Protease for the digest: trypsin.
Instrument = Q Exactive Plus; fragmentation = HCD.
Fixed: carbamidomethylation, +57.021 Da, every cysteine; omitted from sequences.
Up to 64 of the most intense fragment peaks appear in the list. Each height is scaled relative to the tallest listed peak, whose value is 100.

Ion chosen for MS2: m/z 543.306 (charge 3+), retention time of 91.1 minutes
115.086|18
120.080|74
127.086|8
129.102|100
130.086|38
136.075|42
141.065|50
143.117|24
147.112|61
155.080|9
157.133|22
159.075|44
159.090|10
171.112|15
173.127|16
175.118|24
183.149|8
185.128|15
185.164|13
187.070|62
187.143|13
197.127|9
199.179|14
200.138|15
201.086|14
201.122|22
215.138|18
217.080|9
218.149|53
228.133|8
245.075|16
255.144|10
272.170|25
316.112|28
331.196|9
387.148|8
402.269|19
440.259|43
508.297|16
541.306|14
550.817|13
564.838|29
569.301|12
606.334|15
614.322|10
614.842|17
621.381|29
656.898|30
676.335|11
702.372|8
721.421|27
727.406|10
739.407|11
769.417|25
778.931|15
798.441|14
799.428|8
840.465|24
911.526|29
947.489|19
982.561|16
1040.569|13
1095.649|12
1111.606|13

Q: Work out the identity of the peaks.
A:
147.112 → y1 +K
218.149 → y2 +A
402.269 → y4 +AI
508.297 → y9(2+)
564.838 → y10(2+) +L
621.381 → y11(2+) +L
656.898 → y12(2+) +A
721.421 → y13(2+) +E
778.931 → y14(2+) +N(+0.98)
187.070 → b2 +AN(+0.98)
316.112 → b3 +E
387.148 → b4 +A
1111.606 → b10
129.102 → y1-H2O
130.086 → y1-NH3
200.138 → y2-H2O
201.122 → y2-NH3
159.075 → a2

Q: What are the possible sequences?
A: AN(+0.98)EALLTRQLDAIAK
Conf.: 99%
Lower-ranked matches: none in contention

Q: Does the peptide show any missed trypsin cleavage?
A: Missed cleavages: 1; C-terminal to R8.

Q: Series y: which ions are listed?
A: y1, y2, y4, y9, y10, y11, y12, y13 and y14.